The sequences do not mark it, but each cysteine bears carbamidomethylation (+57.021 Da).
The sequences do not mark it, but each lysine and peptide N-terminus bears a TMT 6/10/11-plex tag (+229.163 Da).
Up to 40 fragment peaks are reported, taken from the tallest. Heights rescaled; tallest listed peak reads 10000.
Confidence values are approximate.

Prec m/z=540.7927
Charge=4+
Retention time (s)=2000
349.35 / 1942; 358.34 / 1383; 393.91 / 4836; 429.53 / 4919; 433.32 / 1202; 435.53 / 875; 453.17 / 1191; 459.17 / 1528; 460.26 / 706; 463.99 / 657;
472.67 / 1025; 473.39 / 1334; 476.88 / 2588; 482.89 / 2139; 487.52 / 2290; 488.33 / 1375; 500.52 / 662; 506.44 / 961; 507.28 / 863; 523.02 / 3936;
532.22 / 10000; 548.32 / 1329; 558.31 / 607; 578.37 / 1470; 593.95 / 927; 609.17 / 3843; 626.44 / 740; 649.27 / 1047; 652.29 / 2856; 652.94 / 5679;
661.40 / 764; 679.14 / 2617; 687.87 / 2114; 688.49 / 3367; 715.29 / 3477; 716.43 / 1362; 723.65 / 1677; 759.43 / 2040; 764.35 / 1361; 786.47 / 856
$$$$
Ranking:
1. MVPSAAASQNPESEKR - almost certain, 99%
Chemical formula: C85[13C]8H156N24[15N]2O30S
Calculated mass: 2159.1410 Da
Precursor mass error: +0.3 ppm
Share of listed intensity explained: 42%
Cleavages seen: 8 of 15
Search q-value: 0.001
Organism: Homo sapiens
Observed mass: 2159.142 Da
Assignments: 532.22 [y2] | 609.17 [y8++] | 715.29 [b5] | 652.29 [y9++] | 482.89 [y11+++] | 687.87 [y10++] | 723.65 [y11++] | 459.17 [y10+++] | 716.43 [b5 isotope] | 472.67 [b8++] | 506.44 [y12+++] | 593.95 [b10++] | 435.53 [y9+++] | 786.47 [b6] | 661.40 [y3] | 626.44 [b4-H2O] | 463.99 [b8-H2O++]

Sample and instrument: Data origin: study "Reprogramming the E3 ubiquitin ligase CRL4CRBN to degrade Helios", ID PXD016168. Sampled organism(s): Homo sapiens. Sample details: run type: fraction series; strain: Jurkat; material: cells; health: T-cell acute lymphoblastic leukemia cell line; time: 4 hours; tmt channels: vehicle (DMSO) x3, ALV1 1 µM, ALV2 1 µM; fraction: 10. Digested with trypsin. Tandem mass spectra were obtained on Orbitrap Fusion Lumos by means of CID fragmentation. Low-resolution MS/MS; allow 0.5 m/z on fragment masses.